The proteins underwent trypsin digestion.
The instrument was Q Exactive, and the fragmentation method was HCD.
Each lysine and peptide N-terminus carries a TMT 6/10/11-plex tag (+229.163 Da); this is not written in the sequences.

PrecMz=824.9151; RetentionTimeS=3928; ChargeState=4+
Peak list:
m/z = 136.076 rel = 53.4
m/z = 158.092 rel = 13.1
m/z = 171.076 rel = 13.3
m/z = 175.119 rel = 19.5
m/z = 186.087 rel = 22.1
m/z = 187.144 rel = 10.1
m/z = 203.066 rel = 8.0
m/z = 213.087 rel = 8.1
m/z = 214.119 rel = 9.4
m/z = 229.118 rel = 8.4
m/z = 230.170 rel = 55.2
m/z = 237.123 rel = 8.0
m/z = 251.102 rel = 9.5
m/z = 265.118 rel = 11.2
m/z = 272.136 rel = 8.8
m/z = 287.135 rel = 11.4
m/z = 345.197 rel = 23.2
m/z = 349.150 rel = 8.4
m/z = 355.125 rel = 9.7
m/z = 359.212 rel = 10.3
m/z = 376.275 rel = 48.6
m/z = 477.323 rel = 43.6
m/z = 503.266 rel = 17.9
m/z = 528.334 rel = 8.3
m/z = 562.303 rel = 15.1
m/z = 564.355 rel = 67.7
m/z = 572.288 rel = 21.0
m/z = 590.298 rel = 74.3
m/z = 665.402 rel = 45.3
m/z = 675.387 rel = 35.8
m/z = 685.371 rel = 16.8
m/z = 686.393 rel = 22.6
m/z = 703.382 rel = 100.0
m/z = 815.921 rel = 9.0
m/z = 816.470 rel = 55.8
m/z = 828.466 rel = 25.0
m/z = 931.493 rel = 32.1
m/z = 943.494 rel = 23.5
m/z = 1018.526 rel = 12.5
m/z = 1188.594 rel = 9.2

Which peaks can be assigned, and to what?
376.275  y1+
477.323  y2+
564.355  y3+
665.402  y4+
828.466  y5+
943.494  y6+
359.212  b1+
503.266  b3+
590.298  b4+
703.382  b5+
816.470  b6+
931.493  b7+
1018.526  b8+
572.288  b4-H2O+
685.371  b5-H2O+
1188.594  b10-H2O+
562.303  a4+
675.387  a5+
158.092  int. NA-CO
186.087  int. NA
203.066  int. N[+0.9840]S
214.119  int. VN
229.118  int. IN[+0.9840]
237.123  int. YT-CO
265.118  int. YT
287.135  int. TGQ
349.150  int. NAY
136.076  Y immonium
230.170  intact tag

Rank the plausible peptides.
EGSSIIN[+0.9840]STSVNAYTGQAETLDYTSTK
Probability correct: 98%
Runners-up: none close

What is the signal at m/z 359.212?
You are looking at b1+ at m/z 359.212, which corresponds to the first residue (E), charge 1+.

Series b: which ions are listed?
b1, b3, b4, b5, b6, b7 and b8.

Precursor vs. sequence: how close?
The theoretical m/z is 824.9160, which gives an error of -1.1 ppm.